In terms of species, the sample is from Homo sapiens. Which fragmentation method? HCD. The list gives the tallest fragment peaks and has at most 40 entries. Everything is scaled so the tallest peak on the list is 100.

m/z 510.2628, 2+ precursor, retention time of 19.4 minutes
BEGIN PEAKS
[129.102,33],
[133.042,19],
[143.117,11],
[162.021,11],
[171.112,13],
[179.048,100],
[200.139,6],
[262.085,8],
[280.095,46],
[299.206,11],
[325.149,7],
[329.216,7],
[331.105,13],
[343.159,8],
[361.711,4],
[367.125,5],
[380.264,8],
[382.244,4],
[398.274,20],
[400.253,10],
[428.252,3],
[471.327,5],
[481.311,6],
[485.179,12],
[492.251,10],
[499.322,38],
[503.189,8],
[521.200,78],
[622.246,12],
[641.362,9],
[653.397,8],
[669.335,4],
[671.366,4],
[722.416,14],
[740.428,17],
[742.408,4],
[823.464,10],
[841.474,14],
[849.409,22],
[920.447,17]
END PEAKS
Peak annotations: 179.048: y(1) +C[+57.0215], 280.095: y(2) +T, 367.125: y(3) +S, 521.200: y(5) +PG, 622.246: y(6) +T, 849.409: y(8) +KV, 920.447: y(9) +A, 171.112: b(2) +VA, 299.206: b(3) +K, 398.274: b(4) +V, 499.322: b(5) +T, 653.397: b(7) +PG, 740.428: b(8) +S, 841.474: b(9) +T, 262.085: y(2)-H2O, 503.189: y(5)-H2O, 380.264: b(4)-H2O, 481.311: b(5)-H2O, 722.416: b(8)-H2O, 361.711: b(8)-H2O(2+), 823.464: b(9)-H2O, 143.117: a(2), 471.327: a(5), 200.139: internal-AK, 329.216: internal-KVT, 343.159: internal-TPGS, 400.253: internal-AKVT, 133.042: imm C(cam)
Putative IDs:
1. VAKVTPGSTC[+57.0215] [secure]
Formula: C42H74N12O15S; Mass error: -0.7 ppm; Explained intensity: 82%; Bond coverage: 8 of 9; Neutral mass: 1018.511 Da; Order not fixed by the main ion series: P6-G7